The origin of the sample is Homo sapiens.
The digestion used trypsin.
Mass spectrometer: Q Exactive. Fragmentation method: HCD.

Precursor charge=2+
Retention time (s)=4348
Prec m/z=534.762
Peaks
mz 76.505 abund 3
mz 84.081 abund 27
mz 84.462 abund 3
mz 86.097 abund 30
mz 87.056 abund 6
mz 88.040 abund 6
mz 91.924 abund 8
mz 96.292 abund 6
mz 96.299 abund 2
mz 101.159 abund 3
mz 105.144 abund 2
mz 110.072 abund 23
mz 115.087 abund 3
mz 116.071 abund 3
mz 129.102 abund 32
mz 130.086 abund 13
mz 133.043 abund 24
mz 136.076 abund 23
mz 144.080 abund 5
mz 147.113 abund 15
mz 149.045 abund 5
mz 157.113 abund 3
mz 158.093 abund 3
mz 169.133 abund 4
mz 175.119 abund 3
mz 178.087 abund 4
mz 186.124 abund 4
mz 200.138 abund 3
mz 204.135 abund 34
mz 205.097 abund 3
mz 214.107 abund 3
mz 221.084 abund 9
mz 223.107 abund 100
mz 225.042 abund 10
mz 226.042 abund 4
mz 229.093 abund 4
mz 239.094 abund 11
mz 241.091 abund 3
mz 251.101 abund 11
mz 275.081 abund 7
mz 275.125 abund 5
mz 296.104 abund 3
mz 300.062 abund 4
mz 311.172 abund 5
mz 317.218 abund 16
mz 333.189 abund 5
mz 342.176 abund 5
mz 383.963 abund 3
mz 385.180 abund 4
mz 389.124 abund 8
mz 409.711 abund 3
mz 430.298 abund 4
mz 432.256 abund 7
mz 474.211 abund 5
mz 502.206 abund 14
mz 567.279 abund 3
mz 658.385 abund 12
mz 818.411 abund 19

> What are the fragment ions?
147.113 [y1]; 204.135 [y2]; 317.218 [y3]; 430.298 [y4]; 658.385 [y6]; 818.411 [y7]; 409.711 [y7 2+]; 251.101 [b2]; 129.102 [y1-H2O]; 130.086 [y1-NH3]; 186.124 [y2-H2O]; 223.107 [a2]; 229.093 [internal NN]; 275.081 [internal C[Carbamidomethyl]N]; 342.176 [internal NNI]; 389.124 [internal C[Carbamidomethyl]NN]; 502.206 [internal C[Carbamidomethyl]NNI]; 84.081 [imm(K-NH3)]; 86.097 [imm(L/I)]; 87.056 [imm(N)]; 133.043 [imm(C(cam))]; 136.076 [imm(Y)]

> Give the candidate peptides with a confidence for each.
SYC[Carbamidomethyl]NNILGK 99%

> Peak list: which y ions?
y1, y2, y3, y4, y6 and y7.

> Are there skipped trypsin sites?
Zero missed sites.

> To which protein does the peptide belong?
LIM domain only protein 7 (LMO7, Q8WWI1), residues 1615 to 1623.

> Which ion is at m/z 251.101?
The signal at m/z 251.101 corresponds to b2, namely the first 2 residues (SY), charge 1+.